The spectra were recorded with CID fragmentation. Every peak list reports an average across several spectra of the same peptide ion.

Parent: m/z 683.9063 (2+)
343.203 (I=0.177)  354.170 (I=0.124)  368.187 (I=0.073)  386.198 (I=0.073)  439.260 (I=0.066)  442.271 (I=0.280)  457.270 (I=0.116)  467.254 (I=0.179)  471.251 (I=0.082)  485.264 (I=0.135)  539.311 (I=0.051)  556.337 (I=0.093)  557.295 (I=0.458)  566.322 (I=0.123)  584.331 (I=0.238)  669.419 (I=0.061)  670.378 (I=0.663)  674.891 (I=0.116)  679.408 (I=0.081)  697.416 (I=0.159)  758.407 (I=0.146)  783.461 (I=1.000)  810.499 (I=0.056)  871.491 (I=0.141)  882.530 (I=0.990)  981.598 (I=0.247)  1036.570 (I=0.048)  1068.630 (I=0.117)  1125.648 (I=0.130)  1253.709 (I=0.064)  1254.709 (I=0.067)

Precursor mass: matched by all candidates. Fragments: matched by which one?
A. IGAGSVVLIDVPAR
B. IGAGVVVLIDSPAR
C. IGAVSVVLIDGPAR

Answer: A

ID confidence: near certain, 99%
Assigned peaks: 343.203 y3+; 368.187 b5-H2O+; 386.198 b5+; 442.271 y4+; 457.270 a6+; 467.254 b6-H2O+; 485.264 b6+; 556.337 a7+; 557.295 y5+; 566.322 b7-H2O+; 584.331 b7+; 669.419 a8+; 670.378 y6+; 674.891 precursor-H2O++; 679.408 b8-H2O+; 697.416 b8+; 783.461 y7+; 810.499 b9+; 882.530 y8+; 981.598 y9+; 1068.630 y10+; 1125.648 y11+; 1253.709 y13+; 1254.709 y13+ isotope